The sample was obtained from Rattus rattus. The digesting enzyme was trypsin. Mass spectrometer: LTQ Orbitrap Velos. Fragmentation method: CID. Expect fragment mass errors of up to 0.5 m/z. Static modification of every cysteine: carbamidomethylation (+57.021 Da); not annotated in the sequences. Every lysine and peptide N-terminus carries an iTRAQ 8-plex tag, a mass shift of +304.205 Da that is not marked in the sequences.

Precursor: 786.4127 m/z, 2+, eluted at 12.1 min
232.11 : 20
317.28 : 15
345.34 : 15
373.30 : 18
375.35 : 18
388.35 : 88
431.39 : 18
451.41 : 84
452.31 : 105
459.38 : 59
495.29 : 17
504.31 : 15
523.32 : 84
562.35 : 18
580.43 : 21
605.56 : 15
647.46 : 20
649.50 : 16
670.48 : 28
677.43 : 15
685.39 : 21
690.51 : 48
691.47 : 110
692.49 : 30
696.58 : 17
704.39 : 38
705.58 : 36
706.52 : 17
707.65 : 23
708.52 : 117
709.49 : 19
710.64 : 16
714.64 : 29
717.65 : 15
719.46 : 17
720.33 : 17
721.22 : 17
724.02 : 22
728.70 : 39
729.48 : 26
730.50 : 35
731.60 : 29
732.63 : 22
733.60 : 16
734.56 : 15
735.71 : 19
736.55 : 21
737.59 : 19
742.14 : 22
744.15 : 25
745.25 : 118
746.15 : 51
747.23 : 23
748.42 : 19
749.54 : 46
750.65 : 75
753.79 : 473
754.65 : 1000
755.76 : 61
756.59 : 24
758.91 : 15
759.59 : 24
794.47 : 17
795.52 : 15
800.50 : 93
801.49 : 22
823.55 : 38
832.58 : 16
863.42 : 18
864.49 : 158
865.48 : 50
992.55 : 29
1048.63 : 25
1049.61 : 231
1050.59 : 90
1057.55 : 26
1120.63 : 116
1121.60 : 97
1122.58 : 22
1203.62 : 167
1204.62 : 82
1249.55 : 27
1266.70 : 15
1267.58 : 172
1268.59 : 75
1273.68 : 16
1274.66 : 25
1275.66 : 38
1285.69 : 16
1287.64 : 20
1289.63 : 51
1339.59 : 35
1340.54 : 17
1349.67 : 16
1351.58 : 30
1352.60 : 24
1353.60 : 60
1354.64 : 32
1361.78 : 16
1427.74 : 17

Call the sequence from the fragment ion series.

The precursor has m/z 786.4127 and charge 2+, which gives a neutral mass of 1570.811 Da.

y ladder, read from the C-terminal end, beginning with water plus a proton (19.018):
y1 451.41: +432.39 = K(+304.21)
y2 580.43: +129.02 = E
y3 708.52: +128.09 = Q
y4 823.55: +115.03 = D
y6 1049.61: +226.06 = a gap consistent with E + P, or L/I + L/I
y7 1120.63: +71.02 = A
Intact peptide (MH+) less the final y ion: 451.19 = a mass that would fit F, or M(+15.99), after taking off the terminal +304.21

Series: b; read from: N-terminus; start: a proton (1.007):
b1 452.31: +451.30 = a mass that would fit F, or M(+15.99), after taking off the terminal +304.21
b2 523.32: +71.01 = A
b4 749.54: +226.22 = a gap consistent with E + P, or L/I + L/I
b5 864.49: +114.95 = D
b6 992.55: +128.06 = Q
b7 1121.60: +129.05 = E
End of the b ladder to MH+ - H2O: 432.21 = K(+304.21)

So far the sequence reads <gap 451.30>A<gap 226.22>DQEK, with masses in place of the unread parts.

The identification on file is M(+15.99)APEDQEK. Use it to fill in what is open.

451.30 Da is (+304.21)-M(+15.99), whose residues add up to 451.241.
226.22 Da is PE, whose residues add up to 226.095.
Whole peptide: calculated 1570.812 Da, measured 1570.811.

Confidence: confident
Assignments:
ion	m/z
y1+	451.41
b1+	452.31
b2+	523.32
y2+	580.43
y3-H2O+	690.51
y3-NH3+	691.47
y3-NH3+ isotope	692.49
y3+	708.52
y3+ isotope	709.49
b4+	749.54
y4+	823.55
b5+	864.49
b5+ isotope	865.48
b6+	992.55
y6+	1049.61
y6+ isotope	1050.59
y7+	1120.63
b7+	1121.60
b7+ isotope	1122.58